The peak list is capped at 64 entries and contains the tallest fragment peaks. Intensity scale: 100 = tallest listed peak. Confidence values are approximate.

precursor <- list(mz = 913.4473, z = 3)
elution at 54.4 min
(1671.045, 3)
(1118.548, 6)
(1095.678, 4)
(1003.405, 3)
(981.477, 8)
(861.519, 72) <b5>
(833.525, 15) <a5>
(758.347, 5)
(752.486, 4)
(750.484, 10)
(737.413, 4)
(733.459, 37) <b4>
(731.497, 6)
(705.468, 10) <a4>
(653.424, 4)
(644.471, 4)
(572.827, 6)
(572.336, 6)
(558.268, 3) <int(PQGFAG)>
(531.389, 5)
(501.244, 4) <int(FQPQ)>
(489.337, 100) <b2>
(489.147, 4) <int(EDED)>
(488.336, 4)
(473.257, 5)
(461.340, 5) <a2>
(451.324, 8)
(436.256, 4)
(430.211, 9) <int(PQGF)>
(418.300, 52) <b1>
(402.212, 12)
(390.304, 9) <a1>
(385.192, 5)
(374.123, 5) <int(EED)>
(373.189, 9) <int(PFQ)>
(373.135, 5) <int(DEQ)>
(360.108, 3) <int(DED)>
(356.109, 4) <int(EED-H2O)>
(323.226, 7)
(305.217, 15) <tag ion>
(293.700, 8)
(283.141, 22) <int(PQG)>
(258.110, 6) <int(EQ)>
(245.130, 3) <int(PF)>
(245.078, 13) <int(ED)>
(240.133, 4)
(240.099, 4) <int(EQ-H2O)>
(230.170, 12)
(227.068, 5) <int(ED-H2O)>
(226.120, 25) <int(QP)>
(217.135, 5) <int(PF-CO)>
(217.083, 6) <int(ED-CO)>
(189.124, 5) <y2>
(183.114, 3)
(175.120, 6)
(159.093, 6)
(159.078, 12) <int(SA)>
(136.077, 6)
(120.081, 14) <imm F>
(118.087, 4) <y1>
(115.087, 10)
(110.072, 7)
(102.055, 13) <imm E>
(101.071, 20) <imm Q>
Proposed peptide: [+304.2071]-LAPFQPQGFAGAEEDEDEQVSAV (fairly confident)
Modifications: a TMTpro tag on the N-terminus
Elemental formula: C114[13C]7H181N27[15N]2O43
Explained intensity: 74%
Backbone bonds with an ion: 6 of 22
Species: Mus musculus
Neutral mass: 2737.320 Da
Residues whose order the peaks leave open: P3-F4, P6-S21

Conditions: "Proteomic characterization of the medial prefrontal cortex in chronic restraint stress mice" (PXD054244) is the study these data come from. This sample is of Mus musculus origin. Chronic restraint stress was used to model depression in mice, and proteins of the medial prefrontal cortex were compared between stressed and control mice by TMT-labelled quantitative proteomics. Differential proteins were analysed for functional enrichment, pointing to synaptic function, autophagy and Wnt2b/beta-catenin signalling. The sample: material: medial prefrontal cortex. Proteolysis: trypsin. The data come from Orbitrap Fusion Lumos.